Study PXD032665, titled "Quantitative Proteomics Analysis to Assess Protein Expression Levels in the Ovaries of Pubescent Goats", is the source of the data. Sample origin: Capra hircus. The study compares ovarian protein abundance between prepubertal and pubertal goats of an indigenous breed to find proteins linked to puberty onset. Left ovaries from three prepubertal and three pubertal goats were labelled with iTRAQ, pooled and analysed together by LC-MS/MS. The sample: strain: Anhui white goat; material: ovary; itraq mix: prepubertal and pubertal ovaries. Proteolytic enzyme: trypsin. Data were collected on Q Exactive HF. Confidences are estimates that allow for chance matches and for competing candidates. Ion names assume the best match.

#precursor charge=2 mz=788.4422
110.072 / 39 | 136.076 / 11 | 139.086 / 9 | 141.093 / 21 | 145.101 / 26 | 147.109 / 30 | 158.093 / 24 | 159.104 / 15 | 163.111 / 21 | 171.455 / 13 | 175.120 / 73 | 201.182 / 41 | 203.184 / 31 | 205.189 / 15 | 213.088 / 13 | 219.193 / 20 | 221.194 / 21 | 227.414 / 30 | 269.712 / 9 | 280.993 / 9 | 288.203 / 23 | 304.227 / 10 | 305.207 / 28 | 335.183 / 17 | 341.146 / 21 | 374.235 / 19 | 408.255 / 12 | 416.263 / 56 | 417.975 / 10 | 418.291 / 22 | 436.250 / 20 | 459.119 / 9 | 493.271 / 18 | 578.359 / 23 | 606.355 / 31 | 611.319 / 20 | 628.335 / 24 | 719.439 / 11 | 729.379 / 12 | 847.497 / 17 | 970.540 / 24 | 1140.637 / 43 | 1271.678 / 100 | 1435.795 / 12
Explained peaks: 175.120 [y1], 288.203 [y2], 416.263 [y3], 628.335 [y5], 729.379 [y6], 970.540 [y8], 1140.637 [y10], 436.250 [b1], 493.271 [b2], 606.355 [b3], 719.439 [b4], 847.497 [b5], 158.093 [y1-NH3], 611.319 [y5-NH3], 1271.678 [b9-NH3], 408.255 [a1], 578.359 [a3], 213.088 [PD internal], 341.146 [PDQ internal]
Peptide: [iTRAQ8plex]-MGLIQTPDQLR
Assignment confidence: high
Chemical formula: C61[13C]7H118N19[15N]O20S; Theoretical neutral mass: 1574.8757 Da; Precursor error: -3.7 ppm; Matched intensity: 54%; Bond coverage: 9 of 10; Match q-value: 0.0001; Measured neutral mass: 1574.870 Da; Residues whose order the peaks leave open: P7-D8